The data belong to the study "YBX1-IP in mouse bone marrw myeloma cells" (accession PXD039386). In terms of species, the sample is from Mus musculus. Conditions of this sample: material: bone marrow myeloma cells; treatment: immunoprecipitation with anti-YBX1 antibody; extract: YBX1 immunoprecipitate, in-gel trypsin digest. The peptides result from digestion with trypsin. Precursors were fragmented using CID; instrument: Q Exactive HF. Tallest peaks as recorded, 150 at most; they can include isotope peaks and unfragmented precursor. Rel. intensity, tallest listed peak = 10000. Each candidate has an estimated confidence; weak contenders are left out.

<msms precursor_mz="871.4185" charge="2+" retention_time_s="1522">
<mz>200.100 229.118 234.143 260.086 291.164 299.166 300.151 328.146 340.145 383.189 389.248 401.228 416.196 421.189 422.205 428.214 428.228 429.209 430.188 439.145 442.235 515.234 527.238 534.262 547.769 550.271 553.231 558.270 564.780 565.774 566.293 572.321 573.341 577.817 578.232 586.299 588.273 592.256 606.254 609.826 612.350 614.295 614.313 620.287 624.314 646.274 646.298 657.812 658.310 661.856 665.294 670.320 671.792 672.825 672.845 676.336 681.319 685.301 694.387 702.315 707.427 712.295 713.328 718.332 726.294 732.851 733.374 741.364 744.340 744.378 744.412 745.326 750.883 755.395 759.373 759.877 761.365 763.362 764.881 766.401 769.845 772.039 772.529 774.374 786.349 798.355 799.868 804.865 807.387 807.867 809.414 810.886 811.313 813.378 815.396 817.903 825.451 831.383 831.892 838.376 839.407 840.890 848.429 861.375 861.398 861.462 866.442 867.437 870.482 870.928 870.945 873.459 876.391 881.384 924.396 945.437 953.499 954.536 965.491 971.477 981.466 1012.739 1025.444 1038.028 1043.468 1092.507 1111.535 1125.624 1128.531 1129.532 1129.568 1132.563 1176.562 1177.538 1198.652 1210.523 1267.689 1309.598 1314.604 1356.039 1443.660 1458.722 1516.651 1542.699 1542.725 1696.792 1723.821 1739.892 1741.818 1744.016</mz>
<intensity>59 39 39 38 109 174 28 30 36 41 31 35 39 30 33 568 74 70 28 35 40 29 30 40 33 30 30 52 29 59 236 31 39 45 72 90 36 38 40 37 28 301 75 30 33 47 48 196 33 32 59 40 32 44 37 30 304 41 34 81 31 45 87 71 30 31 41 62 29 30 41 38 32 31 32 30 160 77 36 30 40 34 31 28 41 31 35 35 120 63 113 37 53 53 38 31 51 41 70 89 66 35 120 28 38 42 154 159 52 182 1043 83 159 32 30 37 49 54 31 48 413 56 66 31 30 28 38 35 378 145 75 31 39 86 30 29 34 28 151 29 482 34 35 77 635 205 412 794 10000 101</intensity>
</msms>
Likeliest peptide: [Carbamidomethyl]-AAVEWFDGKDFQGSK
Certainty: strong, 90%
Other contenders: none
Modified residues: carbamidomethylation on the N-terminus
Formula: C79H112N20O25
Theoretical neutral mass: 1740.8107 Da
Precursor mass error: +6.7 ppm
Cleavages seen: 13 of 14
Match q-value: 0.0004
Taxon: Mus musculus
Observed mass: 1740.822 Da
Order not fixed by the main ion series: F11-Q12
Peaks accounted for:
| m/z | ion |
|---|---|
| 200.100 | b2 |
| 234.143 | y2 |
| 291.164 | y3 |
| 428.214 | b4 |
| 566.293 | y5 |
| 586.299 | a5 |
| 614.295 | b5 |
| 657.812 | y11²⁺ |
| 658.310 | y11²⁺ iso1 |
| 681.319 | y6 |
| 713.328 | y12-H2O²⁺ |
| 761.365 | b6 |
| 763.362 | y13-NH3²⁺ |
| 798.355 | b14²⁺ |
| 807.387 | y14²⁺ |
| 809.414 | y7 |
| 848.429 | y8-H2O |
| 866.442 | y8 |
| 876.391 | b7 |
| 981.466 | y9 |
| 1128.531 | y10 |
| 1129.532 | y10 iso1 |
| 1314.604 | y11 |
| 1443.660 | y12 |
| 1542.725 | y13 |
| 1741.818 | prec |